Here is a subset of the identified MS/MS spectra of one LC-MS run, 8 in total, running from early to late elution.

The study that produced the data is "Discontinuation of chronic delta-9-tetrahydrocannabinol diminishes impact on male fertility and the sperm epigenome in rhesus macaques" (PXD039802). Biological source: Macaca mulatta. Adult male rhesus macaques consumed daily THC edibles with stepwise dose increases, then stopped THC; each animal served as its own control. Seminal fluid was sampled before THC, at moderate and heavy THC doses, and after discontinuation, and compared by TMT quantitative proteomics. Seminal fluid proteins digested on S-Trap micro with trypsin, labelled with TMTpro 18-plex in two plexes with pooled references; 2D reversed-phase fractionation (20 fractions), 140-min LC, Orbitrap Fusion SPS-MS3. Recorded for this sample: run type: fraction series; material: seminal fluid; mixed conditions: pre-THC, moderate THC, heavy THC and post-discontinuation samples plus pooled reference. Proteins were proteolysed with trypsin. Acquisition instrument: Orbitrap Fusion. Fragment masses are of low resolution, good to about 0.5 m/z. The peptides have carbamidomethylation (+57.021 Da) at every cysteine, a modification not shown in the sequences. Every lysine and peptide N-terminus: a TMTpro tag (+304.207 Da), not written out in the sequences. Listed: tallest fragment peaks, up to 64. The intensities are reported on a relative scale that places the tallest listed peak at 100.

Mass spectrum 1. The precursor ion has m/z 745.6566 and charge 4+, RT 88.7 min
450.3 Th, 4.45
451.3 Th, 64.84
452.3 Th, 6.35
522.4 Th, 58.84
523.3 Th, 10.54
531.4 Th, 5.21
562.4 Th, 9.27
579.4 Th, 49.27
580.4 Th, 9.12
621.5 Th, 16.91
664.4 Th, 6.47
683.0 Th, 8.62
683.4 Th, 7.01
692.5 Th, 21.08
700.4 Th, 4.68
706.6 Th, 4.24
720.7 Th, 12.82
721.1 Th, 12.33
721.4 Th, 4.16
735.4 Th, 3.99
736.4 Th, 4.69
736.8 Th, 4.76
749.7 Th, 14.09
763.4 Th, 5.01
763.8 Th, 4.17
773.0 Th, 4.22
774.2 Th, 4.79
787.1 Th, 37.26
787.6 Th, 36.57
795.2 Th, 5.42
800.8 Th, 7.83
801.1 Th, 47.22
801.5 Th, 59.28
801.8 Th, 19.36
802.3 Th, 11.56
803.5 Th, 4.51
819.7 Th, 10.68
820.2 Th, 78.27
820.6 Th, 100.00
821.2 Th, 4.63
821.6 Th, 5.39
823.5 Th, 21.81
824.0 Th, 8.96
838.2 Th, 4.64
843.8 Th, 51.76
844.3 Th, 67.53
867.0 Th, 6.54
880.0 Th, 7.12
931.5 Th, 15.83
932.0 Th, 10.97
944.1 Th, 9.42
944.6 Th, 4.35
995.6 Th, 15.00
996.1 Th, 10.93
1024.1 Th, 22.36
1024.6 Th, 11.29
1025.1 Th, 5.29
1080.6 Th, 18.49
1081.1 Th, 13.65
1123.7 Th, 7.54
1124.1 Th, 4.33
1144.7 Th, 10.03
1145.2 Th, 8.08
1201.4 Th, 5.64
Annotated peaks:
* 451.3 = y1
* 579.4 = y2
* 692.5 = y3
* 820.6 = y4
* 531.4 = y7^2
* 773.0 = b11^2
* 823.5 = b12^2
* 867.0 = b13^2
* 931.5 = b14^2
* 995.6 = b16^2
* 1024.1 = b17^2
* 1080.6 = b18^2
* 1144.7 = b19^2
* 1201.4 = b20^2
* 562.4 = y2-NH3
* 452.3 = y1 isotope
* 580.4 = y2 isotope
Shortlist:
  SNTVM[+15.9949]NELVHVTSEGAGLQLQK (firm, 98%)
Intensity explained: 34% | Measured neutral mass: 2978.597 Da

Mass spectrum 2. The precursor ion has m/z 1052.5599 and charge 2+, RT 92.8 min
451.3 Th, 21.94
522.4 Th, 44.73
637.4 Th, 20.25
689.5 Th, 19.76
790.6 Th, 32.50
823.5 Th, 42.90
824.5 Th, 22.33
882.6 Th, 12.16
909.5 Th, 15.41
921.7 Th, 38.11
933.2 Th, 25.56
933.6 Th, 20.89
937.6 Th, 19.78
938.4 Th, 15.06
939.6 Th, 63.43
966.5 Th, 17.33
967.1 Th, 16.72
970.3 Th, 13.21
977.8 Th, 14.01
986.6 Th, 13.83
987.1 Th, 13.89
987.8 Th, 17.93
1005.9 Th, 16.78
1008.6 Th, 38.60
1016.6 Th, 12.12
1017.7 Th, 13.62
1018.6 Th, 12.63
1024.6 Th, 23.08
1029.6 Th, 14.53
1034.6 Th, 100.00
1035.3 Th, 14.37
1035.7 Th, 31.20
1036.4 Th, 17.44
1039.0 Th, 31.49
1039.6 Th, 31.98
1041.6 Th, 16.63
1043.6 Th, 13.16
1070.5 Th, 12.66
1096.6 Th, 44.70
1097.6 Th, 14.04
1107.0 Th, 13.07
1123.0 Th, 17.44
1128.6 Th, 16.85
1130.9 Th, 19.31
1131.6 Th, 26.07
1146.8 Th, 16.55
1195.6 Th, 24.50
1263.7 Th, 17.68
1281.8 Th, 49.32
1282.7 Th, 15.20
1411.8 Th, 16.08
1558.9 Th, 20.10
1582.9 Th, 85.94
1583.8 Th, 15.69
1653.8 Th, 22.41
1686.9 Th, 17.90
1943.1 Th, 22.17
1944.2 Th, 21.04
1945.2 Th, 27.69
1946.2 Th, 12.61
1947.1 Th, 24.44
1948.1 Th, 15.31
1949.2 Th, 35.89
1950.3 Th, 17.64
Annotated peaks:
* 451.3 = y1
* 522.4 = y2
* 637.4 = y3
* 823.5 = y4
* 1039.6 = y6
* 1096.6 = y7
* 1195.6 = y8
* 1411.8 = y10
* 1558.9 = y11
* 1686.9 = y12
* 909.5 = b5
* 1008.6 = b6
* 1281.8 = b9
* 1582.9 = b11
* 1653.8 = b12
* 1263.7 = b9-H2O
* 1043.6 = p-H2O^2
* 824.5 = y4 isotope
* 1097.6 = y7 isotope
* 1282.7 = b9 isotope
* 1583.8 = b11 isotope
Shortlist:
  LQFSEVGTDWDAK (firm, 99%)
Intensity explained: 38% | Measured neutral mass: 2103.105 Da

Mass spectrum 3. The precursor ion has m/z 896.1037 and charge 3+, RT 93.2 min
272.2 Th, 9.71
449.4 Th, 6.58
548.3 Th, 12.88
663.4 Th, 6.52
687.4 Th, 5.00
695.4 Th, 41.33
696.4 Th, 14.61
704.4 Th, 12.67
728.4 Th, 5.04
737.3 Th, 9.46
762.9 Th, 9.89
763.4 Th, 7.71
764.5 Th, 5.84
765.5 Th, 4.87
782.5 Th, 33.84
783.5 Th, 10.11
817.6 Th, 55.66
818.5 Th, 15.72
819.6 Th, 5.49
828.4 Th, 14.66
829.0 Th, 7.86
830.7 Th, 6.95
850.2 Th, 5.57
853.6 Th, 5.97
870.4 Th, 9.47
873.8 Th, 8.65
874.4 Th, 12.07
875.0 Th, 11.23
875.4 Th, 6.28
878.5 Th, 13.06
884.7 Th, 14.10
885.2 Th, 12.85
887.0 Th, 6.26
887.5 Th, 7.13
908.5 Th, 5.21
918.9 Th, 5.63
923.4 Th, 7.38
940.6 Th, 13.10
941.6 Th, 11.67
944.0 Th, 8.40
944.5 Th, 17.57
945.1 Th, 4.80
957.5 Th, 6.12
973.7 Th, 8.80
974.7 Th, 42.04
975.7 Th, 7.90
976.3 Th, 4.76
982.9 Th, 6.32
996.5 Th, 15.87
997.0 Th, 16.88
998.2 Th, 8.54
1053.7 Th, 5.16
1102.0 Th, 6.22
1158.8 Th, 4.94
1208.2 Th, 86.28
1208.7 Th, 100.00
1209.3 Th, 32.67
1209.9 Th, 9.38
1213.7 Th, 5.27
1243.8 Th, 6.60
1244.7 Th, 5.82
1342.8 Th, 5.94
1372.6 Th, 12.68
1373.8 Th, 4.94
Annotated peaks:
* 272.2 = y2
* 695.4 = y6
* 782.5 = y7
* 853.6 = y8
* 940.6 = y9
* 1053.7 = y10
* 1213.7 = y11
* 1243.8 = b8
* 1372.6 = b9
* 737.3 = b10^2
* 817.6 = b11^2
* 873.8 = b12^2
* 996.5 = b15^2
* 1208.2 = b19^2
* 728.4 = b10-H2O^2
* 908.5 = b13-H2O^2
* 944.0 = b14-H2O^2
* 696.4 = y6 isotope
* 783.5 = y7 isotope
* 1244.7 = b8 isotope
* 1373.8 = b9 isotope
Shortlist:
  VFCNMETGETCISASPLNVPR (good, 90%)
Intensity explained: 41% | Measured neutral mass: 2685.289 Da

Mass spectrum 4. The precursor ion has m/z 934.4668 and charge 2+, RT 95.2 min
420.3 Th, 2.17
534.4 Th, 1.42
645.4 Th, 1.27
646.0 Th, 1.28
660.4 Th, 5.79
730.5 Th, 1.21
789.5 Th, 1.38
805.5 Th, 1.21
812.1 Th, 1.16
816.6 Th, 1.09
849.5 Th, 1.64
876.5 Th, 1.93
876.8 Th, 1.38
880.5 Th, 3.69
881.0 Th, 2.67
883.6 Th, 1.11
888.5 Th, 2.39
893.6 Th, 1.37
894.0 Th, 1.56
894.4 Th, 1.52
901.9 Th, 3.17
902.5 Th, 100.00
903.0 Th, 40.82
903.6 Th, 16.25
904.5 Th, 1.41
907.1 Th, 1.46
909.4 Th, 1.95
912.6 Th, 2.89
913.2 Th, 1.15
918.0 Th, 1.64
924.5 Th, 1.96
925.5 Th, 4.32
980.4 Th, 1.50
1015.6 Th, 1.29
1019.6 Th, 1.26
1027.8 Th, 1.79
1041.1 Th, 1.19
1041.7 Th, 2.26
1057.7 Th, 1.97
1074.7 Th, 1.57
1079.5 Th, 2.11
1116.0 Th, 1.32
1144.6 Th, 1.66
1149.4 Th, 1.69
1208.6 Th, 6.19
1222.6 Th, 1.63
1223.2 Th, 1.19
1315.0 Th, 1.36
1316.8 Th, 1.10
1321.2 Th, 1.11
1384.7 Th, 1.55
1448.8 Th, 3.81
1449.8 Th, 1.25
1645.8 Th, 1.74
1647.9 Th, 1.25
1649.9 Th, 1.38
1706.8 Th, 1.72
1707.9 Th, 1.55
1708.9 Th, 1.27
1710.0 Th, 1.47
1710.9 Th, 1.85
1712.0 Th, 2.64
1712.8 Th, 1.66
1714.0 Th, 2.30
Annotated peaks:
* 660.4 = y5
* 888.5 = y7
* 1448.8 = y11
* 420.3 = b1
* 1079.5 = b6
* 1208.6 = b7
* 925.5 = p-H2O^2
* 1449.8 = y11 isotope
Shortlist:
  DNM[+15.9949]LWVEWTTPR (good, 90%)
Intensity explained: 10% | Measured neutral mass: 1866.919 Da

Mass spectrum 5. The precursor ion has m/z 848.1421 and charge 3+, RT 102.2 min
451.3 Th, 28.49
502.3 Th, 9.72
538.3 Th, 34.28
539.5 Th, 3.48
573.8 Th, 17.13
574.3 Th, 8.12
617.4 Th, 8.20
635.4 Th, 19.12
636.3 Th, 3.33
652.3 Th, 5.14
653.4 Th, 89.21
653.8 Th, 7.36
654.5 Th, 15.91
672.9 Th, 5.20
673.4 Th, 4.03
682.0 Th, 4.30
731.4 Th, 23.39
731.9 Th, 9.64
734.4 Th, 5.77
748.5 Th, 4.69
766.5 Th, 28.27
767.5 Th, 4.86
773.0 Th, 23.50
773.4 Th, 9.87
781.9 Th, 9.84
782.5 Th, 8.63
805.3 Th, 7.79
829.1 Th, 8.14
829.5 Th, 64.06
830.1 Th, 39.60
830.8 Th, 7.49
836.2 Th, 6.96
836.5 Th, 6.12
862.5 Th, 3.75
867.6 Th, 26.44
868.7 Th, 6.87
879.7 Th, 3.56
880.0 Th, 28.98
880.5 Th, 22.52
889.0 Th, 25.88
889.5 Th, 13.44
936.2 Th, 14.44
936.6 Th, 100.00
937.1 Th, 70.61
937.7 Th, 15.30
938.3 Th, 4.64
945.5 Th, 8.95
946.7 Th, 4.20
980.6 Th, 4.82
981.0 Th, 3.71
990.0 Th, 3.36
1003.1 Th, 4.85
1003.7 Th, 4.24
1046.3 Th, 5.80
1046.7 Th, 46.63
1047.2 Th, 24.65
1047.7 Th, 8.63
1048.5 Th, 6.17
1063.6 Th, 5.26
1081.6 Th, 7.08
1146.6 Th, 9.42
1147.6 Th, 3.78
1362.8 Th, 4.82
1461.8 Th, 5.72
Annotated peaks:
* 451.3 = y1
* 538.3 = y2
* 653.4 = y3
* 766.5 = y4
* 867.6 = y5
* 980.6 = y6
* 1081.6 = y7
* 734.4 = b4
* 862.5 = b5
* 1146.6 = b8
* 573.8 = b8^2
* 617.4 = b9^2
* 1362.8 = b10
* 682.0 = b10^2
* 1461.8 = b11
* 731.4 = b11^2
* 781.9 = b12^2
* 889.0 = b14^2
* 945.5 = b15^2
* 1003.1 = b16^2
* 1046.7 = b17^2
* 635.4 = y3-H2O
* 1063.6 = y7-H2O
* 672.9 = b10-H2O^2
* 773.0 = b12-H2O^2
* 829.5 = b13-H2O^2
* 880.0 = b14-H2O^2
* 936.6 = b15-H2O^2
* 539.5 = y2 isotope
* 636.3 = y3-H2O isotope
* 767.5 = y4 isotope
* 868.7 = y5 isotope
* 1147.6 = b8 isotope
Shortlist:
  TSQIQGQVSEVTLTLDSK (firm, 99%)
Intensity explained: 65% | Measured neutral mass: 2541.404 Da

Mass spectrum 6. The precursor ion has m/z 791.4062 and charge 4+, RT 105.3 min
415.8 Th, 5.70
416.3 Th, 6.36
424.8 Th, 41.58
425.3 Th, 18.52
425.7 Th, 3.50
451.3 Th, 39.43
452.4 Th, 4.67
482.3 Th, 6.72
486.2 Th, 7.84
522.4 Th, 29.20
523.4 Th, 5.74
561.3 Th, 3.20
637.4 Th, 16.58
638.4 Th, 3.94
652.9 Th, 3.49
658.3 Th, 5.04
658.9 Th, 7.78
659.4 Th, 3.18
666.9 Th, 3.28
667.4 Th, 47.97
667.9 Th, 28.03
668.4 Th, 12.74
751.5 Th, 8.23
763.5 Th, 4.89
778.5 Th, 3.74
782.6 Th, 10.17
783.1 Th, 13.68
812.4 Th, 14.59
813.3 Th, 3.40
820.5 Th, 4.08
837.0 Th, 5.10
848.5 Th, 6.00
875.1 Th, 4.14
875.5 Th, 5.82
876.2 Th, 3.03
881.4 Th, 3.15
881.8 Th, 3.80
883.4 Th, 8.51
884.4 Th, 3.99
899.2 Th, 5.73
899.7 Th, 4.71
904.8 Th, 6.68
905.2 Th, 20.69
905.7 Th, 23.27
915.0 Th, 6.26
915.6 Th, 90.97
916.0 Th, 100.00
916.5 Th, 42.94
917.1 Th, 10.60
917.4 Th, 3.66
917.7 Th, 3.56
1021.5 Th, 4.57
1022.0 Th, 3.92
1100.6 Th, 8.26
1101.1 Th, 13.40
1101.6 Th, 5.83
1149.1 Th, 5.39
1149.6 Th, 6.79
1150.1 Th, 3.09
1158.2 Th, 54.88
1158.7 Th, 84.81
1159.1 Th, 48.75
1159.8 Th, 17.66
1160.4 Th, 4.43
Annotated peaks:
* 451.3 = y1
* 522.4 = y2
* 637.4 = y3
* 751.5 = y4
* 848.5 = y5
* 424.8 = y5^2
* 482.3 = y6^2
* 667.4 = y10^2
* 820.5 = b4
* 915.6 = b13^2
* 1021.5 = b15^2
* 1100.6 = b17^2
* 1158.2 = b18^2
* 452.4 = y1 isotope
* 523.4 = y2 isotope
* 638.4 = y3 isotope
Shortlist:
  WLSEPMFVDAHVIPDGTDPNDAK (good, 90%)
Intensity explained: 38% | Measured neutral mass: 3161.596 Da

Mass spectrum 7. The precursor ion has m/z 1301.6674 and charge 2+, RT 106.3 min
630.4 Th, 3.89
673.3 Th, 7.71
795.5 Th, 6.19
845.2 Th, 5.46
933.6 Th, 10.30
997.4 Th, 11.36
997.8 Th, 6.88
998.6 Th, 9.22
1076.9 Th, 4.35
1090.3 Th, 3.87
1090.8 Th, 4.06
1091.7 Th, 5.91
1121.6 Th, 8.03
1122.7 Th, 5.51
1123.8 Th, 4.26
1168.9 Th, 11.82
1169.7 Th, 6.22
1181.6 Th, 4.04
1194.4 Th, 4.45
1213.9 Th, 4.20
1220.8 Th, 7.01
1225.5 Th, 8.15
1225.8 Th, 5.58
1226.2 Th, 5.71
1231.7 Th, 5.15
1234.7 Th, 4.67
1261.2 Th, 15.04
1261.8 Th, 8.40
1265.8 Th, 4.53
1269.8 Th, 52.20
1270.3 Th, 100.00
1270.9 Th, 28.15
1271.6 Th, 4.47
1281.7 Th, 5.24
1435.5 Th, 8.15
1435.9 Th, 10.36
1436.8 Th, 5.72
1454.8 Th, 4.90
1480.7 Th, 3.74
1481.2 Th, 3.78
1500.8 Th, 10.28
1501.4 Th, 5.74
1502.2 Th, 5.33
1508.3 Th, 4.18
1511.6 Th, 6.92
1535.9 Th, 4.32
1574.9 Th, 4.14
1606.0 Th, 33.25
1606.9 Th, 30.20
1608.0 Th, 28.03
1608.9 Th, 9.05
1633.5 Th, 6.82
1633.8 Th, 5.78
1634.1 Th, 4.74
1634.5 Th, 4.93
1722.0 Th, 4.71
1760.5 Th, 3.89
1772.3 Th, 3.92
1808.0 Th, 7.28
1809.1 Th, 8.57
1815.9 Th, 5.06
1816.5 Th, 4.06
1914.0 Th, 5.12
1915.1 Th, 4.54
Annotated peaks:
* 630.4 = y5
* 1121.6 = y9
* 1234.7 = y10
* 1435.9 = y12
* 1606.0 = y14
* 1808.0 = y16
* 795.5 = b4
* 997.4 = b6
* 1281.7 = b9
* 1122.7 = y9 isotope
* 1436.8 = y12 isotope
* 1606.9 = y14 isotope
* 1809.1 = y16 isotope
Shortlist:
  ETM[+15.9949]LSDGLNSLTYQVLDVQR (good, 90%)
Intensity explained: 22% | Measured neutral mass: 2601.320 Da

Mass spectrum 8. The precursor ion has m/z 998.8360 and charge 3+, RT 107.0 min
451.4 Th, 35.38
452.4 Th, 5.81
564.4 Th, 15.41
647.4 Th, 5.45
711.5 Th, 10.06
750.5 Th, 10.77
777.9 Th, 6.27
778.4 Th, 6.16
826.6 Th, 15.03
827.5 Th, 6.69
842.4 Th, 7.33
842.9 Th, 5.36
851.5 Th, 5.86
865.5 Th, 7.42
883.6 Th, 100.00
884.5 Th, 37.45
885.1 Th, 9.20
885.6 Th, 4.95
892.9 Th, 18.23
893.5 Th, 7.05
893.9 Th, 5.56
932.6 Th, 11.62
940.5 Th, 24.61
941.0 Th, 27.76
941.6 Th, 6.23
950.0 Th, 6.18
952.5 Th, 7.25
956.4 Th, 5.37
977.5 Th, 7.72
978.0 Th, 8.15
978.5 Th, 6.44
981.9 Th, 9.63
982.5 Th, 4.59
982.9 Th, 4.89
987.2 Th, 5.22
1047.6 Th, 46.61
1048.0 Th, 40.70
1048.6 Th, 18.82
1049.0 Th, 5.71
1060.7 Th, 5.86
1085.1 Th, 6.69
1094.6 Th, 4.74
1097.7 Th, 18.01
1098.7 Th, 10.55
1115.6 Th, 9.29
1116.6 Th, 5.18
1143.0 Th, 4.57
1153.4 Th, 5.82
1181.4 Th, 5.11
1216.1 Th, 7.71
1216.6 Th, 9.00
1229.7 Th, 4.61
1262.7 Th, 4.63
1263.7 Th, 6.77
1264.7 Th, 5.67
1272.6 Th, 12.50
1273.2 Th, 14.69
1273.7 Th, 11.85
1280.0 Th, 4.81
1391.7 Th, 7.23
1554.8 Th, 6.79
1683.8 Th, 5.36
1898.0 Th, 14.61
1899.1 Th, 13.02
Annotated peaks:
* 451.4 = y1
* 564.4 = y2
* 711.5 = y3
* 826.6 = y4
* 883.6 = y5
* 1097.7 = y7
* 750.5 = b4
* 851.5 = b5
* 952.5 = b6
* 1115.6 = b7
* 1262.7 = b8
* 1391.7 = b9
* 1554.8 = b10
* 777.9 = b10^2
* 1683.8 = b11
* 842.4 = b11^2
* 892.9 = b12^2
* 1898.0 = b13
* 1085.1 = b16^2
* 1216.1 = b18^2
* 1272.6 = b19^2
* 865.5 = y5-H2O
* 1047.6 = b15-H2O^2
* 1263.7 = b19-H2O^2
* 940.5 = y13^2 or b13-H2O^2
* 452.4 = y1 isotope
* 827.5 = y4 isotope
* 884.5 = y5 isotope
* 1098.7 = y7 isotope
* 1116.6 = b7 isotope
* 1899.1 = b13 isotope
Shortlist:
  SWTATTYM[+15.9949]EYETLTLGDM[+15.9949]IK (firm, 99%)
Intensity explained: 63% | Measured neutral mass: 2993.486 Da